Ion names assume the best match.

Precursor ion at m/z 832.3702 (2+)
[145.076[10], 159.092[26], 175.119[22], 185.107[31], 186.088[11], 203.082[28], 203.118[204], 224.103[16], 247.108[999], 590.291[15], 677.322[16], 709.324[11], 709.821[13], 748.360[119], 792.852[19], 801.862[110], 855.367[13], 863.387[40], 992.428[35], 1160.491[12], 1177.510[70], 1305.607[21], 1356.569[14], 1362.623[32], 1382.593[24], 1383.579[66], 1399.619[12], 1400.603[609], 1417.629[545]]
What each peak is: no assignments
Suggested sequence: no reliable match
Neutral mass: 1662.726 Da

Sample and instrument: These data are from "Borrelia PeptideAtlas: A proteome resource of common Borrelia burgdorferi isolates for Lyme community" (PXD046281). Organism of origin: Borreliella burgdorferi. The sample: run type: fraction series; strain: B31-5A4; extract: total proteome, high pH reversed-phase fractionation; fraction: fraction 6.